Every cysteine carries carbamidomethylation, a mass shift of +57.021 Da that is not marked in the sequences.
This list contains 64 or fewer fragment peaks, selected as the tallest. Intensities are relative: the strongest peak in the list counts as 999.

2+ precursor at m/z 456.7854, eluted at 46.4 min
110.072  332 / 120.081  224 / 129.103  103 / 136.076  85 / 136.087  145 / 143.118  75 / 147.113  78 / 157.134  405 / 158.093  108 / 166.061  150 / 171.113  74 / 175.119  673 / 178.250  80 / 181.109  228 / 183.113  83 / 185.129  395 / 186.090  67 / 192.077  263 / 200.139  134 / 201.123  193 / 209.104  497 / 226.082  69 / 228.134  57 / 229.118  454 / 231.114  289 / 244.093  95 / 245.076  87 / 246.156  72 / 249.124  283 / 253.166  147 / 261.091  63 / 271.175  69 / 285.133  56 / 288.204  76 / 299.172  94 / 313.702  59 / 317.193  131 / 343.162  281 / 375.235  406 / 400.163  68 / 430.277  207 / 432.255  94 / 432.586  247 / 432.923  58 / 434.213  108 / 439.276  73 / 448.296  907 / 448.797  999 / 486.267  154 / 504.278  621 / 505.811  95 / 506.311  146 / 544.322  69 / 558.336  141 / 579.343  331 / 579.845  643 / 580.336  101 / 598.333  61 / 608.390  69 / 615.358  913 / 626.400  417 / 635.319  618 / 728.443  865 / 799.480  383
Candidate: LALGQLAAR - very strong
Modifications: none
Elemental formula: C40H73N13O11
Calculated monoisotopic mass: 911.5553 Da
Observed mass: 911.556 Da
Order not shown by the fragments: none
Matched peaks:
y1 175.12
y2 246.16
y3 317.19
y4 430.28
y5 558.34
y6 615.36
y7 728.44
y8 799.48
b2 185.13
y1-NH3 158.09
y6-NH3 598.33
a2 157.13
LGQ internal 299.17

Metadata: organism=Moorella thermoacetica ATCC 39073. Experimental condition: strain: ATCC 39073. Protease: trypsin. Instrument = Orbitrap Fusion Lumos; fragmentation = HCD.